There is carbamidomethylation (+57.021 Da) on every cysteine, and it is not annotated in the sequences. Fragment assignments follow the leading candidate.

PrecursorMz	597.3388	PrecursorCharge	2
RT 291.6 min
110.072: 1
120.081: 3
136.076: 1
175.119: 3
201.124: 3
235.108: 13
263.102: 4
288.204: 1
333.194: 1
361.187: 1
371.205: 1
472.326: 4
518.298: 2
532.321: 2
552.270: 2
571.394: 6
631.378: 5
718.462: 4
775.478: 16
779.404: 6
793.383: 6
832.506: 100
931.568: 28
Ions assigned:
  120.081 imm F
  175.119 y_1
  235.108 a_2
  263.102 b_2
  288.204 y_2
  361.187 int. FVGG
  472.326 y_4
  571.394 y_5
  718.462 y_6
  775.478 y_7
  793.383 b_8
  832.506 y_8
  931.568 y_9
Sequence: DFVGGFVALLR (secure)
PTMs: none
Elemental formula: C57H88N14O14
Calculated mass: 1192.6604 Da
Protein match: Importin-alpha re-exporter, putative (BN1205_056990, A0A125YW03)
Taxon: Toxoplasma gondii

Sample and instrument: The study's record names Homo sapiens and Toxoplasma gondii RH. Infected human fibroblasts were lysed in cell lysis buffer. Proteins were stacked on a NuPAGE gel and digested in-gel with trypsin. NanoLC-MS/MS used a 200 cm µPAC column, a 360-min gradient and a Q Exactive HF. Experimental condition: strain: RH AP2XII-1 mAID / AP2XI-2 mAID; material: infected human foreskin fibroblast cells; genotype: AP2XII-1 and AP2XI-2 conditional double knockdown (auxin-inducible degron); treatment: indole-3-acetic acid (AP2 depletion); time: 48 h; medium: DMEM with 10% fetal bovine serum. The digest was prepared with trypsin. Analysis was carried out on Q Exactive HF.